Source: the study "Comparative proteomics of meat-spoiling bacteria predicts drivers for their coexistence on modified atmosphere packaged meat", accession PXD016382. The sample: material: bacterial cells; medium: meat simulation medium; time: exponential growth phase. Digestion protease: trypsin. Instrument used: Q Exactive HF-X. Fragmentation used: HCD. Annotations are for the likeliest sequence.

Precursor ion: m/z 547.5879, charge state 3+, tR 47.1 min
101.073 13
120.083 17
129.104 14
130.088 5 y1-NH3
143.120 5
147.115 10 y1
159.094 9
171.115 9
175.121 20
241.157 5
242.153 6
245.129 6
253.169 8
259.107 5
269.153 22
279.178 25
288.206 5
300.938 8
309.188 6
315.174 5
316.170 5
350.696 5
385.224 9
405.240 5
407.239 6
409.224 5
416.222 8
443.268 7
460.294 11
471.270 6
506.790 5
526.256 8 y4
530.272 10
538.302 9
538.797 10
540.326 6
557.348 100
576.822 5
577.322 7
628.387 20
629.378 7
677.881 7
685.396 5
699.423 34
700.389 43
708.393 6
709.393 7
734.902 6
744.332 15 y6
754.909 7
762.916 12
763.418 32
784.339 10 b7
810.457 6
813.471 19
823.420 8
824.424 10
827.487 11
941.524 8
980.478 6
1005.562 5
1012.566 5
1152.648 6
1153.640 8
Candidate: DMHTIDAISMYSEK (confidence 90%)
Modifications: none | Formula: C69H109N17O25S2 | Error: +12.0 ppm | Backbone bonds with an ion: 4 of 13 | Order not fixed by the main ion series: D1-A7, S9-M10, Y11-E13